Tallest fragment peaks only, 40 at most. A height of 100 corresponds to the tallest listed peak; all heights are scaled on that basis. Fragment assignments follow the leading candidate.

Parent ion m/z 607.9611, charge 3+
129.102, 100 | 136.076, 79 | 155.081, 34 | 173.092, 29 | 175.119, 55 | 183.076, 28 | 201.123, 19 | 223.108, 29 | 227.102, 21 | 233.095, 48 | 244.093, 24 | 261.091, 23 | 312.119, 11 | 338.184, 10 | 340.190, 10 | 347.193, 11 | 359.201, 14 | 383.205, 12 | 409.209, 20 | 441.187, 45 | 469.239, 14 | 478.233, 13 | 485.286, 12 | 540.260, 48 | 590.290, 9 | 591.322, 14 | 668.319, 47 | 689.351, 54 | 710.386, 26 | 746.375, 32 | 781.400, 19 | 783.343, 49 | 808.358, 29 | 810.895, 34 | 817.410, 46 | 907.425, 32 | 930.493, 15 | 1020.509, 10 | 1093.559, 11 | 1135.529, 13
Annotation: 129.102 (y1-H2O); 136.076 (immonium Y); 233.095 (a2); 817.410 (y7); 261.091 (b2); 409.209 (y7(2+)); 781.400 (y13(2+)); 930.493 (y8); 469.239 (internal PENK); 591.322 (y5); 478.233 (y4); 347.193 (y3); 1093.559 (y9); 340.190 (internal LPE)
Sequence: MEPENKYLPELMAEK (prob. 0.99)
Monoisotopic mass: 1820.8689 Da
Mass error: -4.1 ppm
Residues whose order the peaks leave open: M1-E2, P3-K6, P9-E10, A13-K15

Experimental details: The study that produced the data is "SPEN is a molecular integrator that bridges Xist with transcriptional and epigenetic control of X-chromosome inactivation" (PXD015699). Biological source: Mus musculus. Sample conditions: material: nuclear extract; extract: GFP-trap immunoprecipitate. The digest was prepared with trypsin. Fragmentation: HCD; instrument: Q Exactive HF-X.